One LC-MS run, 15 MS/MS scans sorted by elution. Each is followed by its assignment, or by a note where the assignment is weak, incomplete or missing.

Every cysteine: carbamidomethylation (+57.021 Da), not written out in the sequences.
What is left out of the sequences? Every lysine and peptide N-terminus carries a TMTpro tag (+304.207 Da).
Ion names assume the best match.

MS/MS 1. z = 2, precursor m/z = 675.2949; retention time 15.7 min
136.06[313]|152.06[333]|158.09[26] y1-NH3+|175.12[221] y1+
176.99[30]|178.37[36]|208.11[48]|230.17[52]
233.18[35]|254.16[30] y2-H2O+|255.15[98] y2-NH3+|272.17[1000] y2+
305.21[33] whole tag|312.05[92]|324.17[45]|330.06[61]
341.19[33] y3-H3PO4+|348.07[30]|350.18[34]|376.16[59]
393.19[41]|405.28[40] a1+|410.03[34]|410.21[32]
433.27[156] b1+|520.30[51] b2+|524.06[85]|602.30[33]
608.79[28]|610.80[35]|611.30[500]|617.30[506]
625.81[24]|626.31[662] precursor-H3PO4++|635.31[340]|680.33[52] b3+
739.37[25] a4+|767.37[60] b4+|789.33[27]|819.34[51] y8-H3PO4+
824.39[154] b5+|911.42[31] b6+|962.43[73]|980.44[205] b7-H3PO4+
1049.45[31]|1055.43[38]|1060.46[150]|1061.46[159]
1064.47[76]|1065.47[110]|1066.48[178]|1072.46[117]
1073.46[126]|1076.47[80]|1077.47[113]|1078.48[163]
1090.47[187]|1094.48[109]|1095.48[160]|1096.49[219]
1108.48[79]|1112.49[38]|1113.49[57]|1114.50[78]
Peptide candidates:
#1 QSCSGSS(+79.97)PR (confident)
Precursor mass error: -1.1 ppm
Bond coverage: 8 of 8
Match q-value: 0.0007
From protein: Serine/arginine repetitive matrix protein 2 (Srrm2, Q8BTI8)
Stretches of unproven order: none

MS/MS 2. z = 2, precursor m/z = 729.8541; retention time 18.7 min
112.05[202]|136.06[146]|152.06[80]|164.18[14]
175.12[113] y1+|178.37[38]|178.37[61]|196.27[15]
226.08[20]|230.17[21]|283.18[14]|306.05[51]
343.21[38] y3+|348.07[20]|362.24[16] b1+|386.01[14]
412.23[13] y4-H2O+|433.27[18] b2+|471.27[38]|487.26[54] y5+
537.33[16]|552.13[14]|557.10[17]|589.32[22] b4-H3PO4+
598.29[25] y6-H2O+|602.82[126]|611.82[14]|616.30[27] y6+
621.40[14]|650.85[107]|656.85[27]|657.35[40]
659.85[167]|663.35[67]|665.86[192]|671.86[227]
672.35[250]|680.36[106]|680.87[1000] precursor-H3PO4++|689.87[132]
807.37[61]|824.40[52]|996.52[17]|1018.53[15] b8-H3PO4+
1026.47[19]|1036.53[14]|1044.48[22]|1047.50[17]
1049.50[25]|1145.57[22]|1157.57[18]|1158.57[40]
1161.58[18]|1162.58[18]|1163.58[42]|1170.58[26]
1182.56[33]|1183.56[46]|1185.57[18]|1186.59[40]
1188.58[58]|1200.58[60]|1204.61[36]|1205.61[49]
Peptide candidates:
#1 GAS(+79.97)SREGSPAR (possible)
#2 GASS(+79.97)REGSPAR (possible)
From protein: BAG family molecular chaperone regulator 3 (Bag3, Q9JLV1)

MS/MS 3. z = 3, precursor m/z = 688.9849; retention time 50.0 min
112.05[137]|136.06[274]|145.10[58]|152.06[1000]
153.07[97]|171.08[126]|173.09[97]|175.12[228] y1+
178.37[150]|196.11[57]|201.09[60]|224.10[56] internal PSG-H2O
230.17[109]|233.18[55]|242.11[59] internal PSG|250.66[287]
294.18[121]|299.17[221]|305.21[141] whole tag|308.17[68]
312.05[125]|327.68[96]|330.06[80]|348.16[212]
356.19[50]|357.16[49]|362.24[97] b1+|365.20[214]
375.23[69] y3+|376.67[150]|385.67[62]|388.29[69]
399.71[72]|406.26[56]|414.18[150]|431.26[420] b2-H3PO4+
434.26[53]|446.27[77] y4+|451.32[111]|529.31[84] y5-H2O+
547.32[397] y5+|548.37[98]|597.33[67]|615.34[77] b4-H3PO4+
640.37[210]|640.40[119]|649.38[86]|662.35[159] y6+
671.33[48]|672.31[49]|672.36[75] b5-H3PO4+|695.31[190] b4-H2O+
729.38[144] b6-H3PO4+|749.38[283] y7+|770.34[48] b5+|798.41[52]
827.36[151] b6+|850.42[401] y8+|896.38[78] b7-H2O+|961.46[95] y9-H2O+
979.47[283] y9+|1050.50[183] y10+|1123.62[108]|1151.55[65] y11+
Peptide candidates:
#1 GS(+79.97)PSGGSTAETSDTASIR (confident)
Precursor mass error: -0.2 ppm
Bond coverage: 13 of 17
From protein: NHS-like protein 3 (Nhsl3, A2A7S8)
Stretches of unproven order: S2-G5, S16-I17

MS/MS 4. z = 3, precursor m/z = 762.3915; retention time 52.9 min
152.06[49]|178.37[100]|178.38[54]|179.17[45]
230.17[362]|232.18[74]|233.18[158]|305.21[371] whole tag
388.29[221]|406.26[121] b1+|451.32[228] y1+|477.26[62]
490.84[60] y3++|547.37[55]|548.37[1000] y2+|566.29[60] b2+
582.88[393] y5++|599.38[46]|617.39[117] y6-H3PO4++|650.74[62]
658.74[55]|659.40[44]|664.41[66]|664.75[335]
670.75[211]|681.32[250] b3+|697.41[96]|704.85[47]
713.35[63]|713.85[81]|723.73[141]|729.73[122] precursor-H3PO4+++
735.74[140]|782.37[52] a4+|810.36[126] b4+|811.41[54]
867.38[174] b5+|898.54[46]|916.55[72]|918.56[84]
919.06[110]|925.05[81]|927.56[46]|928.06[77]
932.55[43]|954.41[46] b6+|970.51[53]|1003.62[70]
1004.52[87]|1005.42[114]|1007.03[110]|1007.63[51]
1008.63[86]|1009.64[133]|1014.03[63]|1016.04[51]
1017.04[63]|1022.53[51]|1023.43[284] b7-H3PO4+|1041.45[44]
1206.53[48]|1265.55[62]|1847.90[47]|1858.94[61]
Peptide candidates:
#1 TCDEGSS(+79.97)PSKPK (probable)
Precursor mass error: -2.9 ppm
Bond coverage: 10 of 11
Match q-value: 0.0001
From protein: NK-tumor recognition protein (Nktr, P30415)
Stretches of unproven order: P8-S9

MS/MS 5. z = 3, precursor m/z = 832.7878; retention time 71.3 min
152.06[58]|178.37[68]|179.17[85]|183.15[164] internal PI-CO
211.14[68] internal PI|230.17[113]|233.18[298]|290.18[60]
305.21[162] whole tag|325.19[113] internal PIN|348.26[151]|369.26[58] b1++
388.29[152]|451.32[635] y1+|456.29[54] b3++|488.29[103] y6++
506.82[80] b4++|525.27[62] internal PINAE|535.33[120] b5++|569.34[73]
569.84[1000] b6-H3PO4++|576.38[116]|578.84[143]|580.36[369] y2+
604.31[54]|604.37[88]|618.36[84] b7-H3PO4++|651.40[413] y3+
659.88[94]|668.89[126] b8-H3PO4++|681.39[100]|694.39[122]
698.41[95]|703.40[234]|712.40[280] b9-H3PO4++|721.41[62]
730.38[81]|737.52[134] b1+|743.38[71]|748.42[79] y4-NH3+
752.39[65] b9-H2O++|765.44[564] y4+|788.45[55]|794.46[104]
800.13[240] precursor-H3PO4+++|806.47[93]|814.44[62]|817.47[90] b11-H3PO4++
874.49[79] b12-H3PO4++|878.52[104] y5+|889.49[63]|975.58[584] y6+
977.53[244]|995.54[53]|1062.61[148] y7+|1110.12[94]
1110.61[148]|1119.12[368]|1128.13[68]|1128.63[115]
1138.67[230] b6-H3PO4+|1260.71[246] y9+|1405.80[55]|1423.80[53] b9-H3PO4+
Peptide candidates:
#1 KSSTGS(+79.97)PTSPINAEK (confident)
Precursor mass error: -1.5 ppm
Bond coverage: 12 of 14
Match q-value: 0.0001
Stretches of unproven order: P7-T8

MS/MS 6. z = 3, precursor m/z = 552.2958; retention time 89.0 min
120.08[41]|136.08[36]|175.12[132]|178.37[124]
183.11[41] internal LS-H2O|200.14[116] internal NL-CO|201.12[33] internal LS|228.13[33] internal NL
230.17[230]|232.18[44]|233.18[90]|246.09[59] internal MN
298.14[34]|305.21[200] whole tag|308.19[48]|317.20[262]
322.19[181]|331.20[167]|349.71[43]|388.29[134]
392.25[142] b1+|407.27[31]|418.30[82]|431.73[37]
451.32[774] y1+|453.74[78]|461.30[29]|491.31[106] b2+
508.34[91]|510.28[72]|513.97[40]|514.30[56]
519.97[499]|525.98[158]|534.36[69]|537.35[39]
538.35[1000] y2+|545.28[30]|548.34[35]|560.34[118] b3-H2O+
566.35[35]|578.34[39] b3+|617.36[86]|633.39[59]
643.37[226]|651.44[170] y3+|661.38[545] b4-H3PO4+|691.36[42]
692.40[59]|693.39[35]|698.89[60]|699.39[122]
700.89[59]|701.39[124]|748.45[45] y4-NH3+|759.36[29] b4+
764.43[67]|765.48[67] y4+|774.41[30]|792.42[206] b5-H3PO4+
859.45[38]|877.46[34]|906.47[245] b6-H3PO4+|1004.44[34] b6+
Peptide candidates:
#1 SVST(+79.97)MNLSK (likely)
#2 SVS(+79.97)TMNLSK (unlikely)
From protein: Ensconsin (Map7, O88735)

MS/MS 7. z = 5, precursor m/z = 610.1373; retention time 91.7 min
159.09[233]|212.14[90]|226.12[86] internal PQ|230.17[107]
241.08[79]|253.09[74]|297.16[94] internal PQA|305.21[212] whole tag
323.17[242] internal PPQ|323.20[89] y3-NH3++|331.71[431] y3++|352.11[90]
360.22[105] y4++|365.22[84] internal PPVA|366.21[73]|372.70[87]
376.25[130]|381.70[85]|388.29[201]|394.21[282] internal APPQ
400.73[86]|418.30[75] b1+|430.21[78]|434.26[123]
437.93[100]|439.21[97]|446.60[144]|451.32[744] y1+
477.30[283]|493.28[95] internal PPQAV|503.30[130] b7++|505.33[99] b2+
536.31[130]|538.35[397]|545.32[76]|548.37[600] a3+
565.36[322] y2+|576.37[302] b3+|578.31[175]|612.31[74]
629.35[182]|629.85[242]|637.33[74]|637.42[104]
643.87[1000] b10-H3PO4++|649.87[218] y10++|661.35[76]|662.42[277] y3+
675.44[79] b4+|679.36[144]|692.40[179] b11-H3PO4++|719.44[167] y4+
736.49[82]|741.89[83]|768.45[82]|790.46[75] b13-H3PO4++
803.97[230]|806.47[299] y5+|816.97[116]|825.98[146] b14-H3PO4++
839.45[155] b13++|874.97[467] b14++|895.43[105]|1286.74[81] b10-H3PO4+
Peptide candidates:
#1 LSAVSSRPTT(+79.97)PPVAPPQAVSGPNK (likely)
#2 LSAVSSRPT(+79.97)TPPVAPPQAVSGPNK (unlikely)
#3 LSAVS(+79.97)SRPTTPPVAPPQAVSGPNK (unlikely)
#4 LSAVSS(+79.97)RPTTPPVAPPQAVSGPNK (unlikely)
From protein: Transcription initiation factor TFIID subunit 9B (Taf9b, Q6NZA9)

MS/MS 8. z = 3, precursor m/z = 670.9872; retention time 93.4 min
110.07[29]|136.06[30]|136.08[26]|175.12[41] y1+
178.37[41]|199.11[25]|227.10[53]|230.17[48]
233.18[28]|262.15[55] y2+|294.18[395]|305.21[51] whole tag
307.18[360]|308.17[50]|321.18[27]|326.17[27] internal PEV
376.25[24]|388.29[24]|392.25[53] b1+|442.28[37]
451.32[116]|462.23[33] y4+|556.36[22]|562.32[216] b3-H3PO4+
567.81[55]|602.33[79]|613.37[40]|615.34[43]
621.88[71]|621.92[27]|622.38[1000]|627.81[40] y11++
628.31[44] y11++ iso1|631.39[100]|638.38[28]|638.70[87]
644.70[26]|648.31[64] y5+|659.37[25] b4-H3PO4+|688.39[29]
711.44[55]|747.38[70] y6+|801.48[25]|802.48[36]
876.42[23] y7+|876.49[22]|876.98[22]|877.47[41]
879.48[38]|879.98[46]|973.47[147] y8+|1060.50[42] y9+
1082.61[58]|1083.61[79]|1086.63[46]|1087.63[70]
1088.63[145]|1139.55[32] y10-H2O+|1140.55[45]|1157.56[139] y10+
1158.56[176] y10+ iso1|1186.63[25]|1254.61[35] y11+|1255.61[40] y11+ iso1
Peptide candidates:
#1 STS(+79.97)PPPSPEVWAESR (probable)
#2 ST(+79.97)SPPPSPEVWAESR (unlikely)
Precursor mass error: -1.1 ppm
Bond coverage: 11 of 14
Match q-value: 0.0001
From protein: Dematin (Dmtn, Q9WV69)
Stretches of unproven order: T2-P4, A12-E13

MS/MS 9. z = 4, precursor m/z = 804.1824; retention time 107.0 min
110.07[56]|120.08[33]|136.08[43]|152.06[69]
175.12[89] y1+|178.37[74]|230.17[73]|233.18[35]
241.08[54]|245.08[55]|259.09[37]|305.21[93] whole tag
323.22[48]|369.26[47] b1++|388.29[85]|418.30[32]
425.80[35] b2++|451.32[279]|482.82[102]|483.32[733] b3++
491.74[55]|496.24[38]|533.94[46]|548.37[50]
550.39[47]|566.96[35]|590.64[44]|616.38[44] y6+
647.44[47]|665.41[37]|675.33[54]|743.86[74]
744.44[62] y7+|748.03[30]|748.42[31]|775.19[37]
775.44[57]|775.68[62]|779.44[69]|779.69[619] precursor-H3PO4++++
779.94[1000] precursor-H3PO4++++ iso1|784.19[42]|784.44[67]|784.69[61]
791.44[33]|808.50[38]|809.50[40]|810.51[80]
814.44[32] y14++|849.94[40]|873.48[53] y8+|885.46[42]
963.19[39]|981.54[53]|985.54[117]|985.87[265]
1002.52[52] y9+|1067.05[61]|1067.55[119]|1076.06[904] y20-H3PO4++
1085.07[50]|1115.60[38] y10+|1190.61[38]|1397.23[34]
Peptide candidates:
#1 KLDPAQSAS(+79.97)RENLLEEQGSIALR (possible)
#2 KLDPAQS(+79.97)ASRENLLEEQGSIALR (possible)
From protein: Spectrin alpha chain, non-erythrocytic 1 (Sptan1, P16546)

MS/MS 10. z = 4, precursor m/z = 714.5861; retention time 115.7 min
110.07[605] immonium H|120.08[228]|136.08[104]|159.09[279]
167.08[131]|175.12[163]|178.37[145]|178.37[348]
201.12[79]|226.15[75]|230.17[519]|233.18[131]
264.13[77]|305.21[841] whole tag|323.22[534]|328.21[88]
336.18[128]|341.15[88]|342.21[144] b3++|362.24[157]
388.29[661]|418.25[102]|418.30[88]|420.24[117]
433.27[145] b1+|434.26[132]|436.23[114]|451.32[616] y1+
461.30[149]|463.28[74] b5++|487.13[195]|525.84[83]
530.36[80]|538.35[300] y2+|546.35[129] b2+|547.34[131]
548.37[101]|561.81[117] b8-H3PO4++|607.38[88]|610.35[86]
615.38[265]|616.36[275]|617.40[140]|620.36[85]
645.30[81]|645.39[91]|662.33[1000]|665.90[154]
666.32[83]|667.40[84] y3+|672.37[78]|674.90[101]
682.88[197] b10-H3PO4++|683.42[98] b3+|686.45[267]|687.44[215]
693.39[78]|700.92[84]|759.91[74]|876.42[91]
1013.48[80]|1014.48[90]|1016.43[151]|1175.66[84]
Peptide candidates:
#1 QLHIEGAS(+79.97)LELS(+79.97)DDDTESK (likely)
#2 QLHIEGAS(+79.97)LELSDDDT(+79.97)ESK (unlikely)
From protein: Myosin-10 (Myh10, Q61879)

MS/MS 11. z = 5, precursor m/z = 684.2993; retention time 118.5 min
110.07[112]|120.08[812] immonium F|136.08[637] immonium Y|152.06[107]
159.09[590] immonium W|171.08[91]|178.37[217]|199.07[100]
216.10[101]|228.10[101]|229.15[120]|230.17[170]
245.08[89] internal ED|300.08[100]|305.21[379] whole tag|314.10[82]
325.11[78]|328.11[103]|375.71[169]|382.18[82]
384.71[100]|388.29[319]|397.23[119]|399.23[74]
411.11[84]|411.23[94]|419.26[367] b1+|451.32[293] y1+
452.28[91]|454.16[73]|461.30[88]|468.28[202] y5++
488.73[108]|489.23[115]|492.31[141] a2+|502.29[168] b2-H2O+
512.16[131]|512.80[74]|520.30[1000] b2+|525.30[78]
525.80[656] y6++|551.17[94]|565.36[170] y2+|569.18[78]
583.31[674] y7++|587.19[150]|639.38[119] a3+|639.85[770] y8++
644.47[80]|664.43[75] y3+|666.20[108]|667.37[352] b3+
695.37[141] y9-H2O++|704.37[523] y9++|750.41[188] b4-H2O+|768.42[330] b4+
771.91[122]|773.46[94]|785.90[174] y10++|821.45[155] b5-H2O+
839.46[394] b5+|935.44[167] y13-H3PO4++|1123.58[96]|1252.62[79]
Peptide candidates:
#1 NTFTAWS(+79.97)EEDS(+79.97)DYEIDDRDVNK (confident)
Precursor mass error: -0.6 ppm
Bond coverage: 14 of 21
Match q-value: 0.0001
From protein: La-related protein 1 (Larp1, Q6ZQ58)
Stretches of unproven order: W6-D12, R18-D19

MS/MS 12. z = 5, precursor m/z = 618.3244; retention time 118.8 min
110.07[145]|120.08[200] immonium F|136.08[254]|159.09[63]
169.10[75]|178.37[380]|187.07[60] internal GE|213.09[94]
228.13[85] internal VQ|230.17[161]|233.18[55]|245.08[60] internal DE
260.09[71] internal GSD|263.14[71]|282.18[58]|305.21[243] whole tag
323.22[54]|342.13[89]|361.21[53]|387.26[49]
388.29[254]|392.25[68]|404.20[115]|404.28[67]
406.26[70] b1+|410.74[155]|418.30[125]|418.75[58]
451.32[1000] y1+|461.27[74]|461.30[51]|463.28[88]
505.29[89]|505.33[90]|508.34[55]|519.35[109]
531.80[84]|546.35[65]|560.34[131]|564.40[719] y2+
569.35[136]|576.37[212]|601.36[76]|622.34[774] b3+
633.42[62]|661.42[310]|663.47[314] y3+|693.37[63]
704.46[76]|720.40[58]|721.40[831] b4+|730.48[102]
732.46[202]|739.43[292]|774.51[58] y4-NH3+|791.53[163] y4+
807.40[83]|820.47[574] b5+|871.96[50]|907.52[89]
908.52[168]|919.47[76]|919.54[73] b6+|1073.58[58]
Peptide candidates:
#1 TTDVVVAGEFDQGSDEENVQVLK (probable)
Precursor mass error: -1.6 ppm
Bond coverage: 9 of 22
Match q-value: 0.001
From protein: Chymotrypsinogen B (Ctrb1, Q9CR35)
Stretches of unproven order: T2-D3, A7-V19

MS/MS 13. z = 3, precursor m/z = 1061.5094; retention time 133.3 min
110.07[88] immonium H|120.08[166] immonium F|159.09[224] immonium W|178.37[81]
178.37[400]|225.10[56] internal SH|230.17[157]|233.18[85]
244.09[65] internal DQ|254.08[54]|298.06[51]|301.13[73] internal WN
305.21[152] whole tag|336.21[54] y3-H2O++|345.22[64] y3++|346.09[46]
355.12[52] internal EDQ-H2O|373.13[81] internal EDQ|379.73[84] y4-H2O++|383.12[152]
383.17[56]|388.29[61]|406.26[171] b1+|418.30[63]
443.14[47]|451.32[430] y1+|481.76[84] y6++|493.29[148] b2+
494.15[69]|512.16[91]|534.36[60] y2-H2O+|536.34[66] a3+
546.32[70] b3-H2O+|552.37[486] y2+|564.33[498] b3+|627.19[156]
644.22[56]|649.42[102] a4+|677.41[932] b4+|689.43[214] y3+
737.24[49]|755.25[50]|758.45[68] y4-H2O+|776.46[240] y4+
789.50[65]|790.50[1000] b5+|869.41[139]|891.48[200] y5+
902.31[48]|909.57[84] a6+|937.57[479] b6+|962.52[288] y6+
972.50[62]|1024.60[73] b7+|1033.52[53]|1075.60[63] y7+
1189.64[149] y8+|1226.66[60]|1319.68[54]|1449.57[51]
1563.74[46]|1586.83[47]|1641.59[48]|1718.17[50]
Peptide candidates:
#1 TSALLFSS(+79.97)DEEDQWNIADSHTK (probable)
Precursor mass error: -1.2 ppm
Bond coverage: 15 of 21
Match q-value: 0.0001
From protein: WASH complex subunit 2 (Washc2, Q6PGL7)
Stretches of unproven order: S8-W14

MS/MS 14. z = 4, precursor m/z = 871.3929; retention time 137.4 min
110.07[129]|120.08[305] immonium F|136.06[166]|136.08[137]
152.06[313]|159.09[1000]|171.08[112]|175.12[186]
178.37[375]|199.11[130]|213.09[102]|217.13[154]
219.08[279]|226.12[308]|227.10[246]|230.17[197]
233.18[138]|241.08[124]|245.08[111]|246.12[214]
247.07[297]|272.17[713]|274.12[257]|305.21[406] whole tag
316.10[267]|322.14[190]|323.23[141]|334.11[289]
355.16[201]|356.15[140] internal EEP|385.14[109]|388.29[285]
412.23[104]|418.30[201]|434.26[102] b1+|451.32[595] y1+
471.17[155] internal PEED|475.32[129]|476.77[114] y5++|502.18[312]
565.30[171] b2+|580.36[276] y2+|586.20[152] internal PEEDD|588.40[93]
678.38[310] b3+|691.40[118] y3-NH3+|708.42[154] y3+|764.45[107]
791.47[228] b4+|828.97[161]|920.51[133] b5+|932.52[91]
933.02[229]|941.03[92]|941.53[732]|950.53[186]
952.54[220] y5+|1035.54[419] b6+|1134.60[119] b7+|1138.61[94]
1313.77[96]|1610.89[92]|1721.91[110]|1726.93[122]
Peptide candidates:
#1 EMLLEDVGS(+79.97)EEEPEEDDEAPFQEK (probable)
Precursor mass error: -2.3 ppm
Bond coverage: 11 of 23
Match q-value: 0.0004
From protein: Nuclear ubiquitous casein and cyclin-dependent kinase substrate 1 (Nucks1, Q80XU3)
Stretches of unproven order: G8-A19, P20-F21

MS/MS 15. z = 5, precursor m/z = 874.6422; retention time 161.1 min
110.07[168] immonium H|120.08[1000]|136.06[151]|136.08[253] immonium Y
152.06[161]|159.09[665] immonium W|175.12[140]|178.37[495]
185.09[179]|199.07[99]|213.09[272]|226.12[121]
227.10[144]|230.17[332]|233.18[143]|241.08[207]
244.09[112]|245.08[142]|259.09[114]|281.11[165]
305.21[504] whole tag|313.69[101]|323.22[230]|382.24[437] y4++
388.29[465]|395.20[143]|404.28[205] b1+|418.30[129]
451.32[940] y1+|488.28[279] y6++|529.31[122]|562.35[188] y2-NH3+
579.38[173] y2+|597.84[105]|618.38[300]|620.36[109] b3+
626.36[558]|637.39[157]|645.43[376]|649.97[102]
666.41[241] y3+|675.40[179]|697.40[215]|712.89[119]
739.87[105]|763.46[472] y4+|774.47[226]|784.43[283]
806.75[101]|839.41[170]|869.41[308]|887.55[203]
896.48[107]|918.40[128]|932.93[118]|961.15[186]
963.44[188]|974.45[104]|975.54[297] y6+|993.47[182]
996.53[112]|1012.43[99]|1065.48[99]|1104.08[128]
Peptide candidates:
#1 VTDS(+79.97)GSS(+79.97)EEKLYSLHPDPIATWLVPDPSQK (unlikely)
#2 VTDS(+79.97)GS(+79.97)SEEKLYSLHPDPIATWLVPDPSQK (unlikely)
#3 VTDS(+79.97)GSSEEKLYS(+79.97)LHPDPIATWLVPDPSQK (unlikely)

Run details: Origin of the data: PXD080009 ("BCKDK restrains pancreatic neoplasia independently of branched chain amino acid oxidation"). organism=Mus musculus. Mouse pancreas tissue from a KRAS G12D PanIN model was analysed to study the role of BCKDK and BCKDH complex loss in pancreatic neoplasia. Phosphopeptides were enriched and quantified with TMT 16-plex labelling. Conditions of this sample: material: pancreas tissue; extract: phosphopeptide enrichment (Fe-NTA). enzyme=trypsin. Instrument = Orbitrap Fusion Lumos; fragmentation = HCD.